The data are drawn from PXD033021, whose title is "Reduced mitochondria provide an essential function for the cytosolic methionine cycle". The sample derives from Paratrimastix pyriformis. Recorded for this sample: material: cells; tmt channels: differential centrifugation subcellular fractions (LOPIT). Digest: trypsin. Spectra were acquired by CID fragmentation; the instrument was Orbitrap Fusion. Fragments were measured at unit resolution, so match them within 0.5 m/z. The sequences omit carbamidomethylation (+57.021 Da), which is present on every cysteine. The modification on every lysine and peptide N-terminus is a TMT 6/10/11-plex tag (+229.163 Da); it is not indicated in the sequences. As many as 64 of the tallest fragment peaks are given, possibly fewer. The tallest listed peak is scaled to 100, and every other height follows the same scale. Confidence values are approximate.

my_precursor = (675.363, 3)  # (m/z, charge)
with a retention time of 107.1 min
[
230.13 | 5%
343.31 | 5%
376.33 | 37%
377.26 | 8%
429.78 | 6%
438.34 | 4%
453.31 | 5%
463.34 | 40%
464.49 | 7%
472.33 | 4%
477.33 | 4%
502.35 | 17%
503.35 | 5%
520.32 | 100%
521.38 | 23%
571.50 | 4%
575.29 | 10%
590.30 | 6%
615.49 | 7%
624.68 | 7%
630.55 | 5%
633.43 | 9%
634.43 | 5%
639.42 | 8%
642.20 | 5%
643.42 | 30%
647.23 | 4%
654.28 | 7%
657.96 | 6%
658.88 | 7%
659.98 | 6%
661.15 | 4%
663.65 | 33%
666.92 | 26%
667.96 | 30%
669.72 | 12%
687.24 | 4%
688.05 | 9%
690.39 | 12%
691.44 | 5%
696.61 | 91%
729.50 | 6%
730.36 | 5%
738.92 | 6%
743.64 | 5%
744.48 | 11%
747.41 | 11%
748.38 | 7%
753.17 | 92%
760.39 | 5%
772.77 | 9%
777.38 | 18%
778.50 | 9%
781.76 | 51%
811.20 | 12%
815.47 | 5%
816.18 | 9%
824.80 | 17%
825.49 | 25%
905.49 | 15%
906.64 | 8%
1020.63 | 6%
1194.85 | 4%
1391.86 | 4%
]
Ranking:
#1 LFDTAGADEQGGLGSK, near certain
Monoisotopic mass: 2023.0628 Da; Cleavages seen: 11 of 15; Observed mass: 2023.067 Da
Peak assignments: 376.33 (y1) | 463.34 (y2) | 520.32 (y3) | 633.43 (y4) | 690.39 (y5) | 747.41 (y6) | 438.34 (y7(2+)) | 343.31 (b1) | 777.38 (b5) | 905.49 (b7) | 1020.63 (b8) | 575.29 (b9(2+)) | 639.42 (b10(2+)) | 667.96 (b11(2+)) | 696.61 (b12(2+)) | 753.17 (b13(2+)) | 781.76 (b14(2+)) | 824.80 (b15(2+)) | 729.50 (y6-18) | 472.33 (b2-18) | 658.88 (b11-18(2+)) | 816.18 (b15-18(2+)) | 669.72 (parent-18(3+)) | 377.26 (y1 M+1) | 464.49 (y2 M+1) | 521.38 (y3 M+1) | 634.43 (y4 M+1) | 691.44 (y5 M+1) | 778.50 (b5 M+1) | 906.64 (b7 M+1)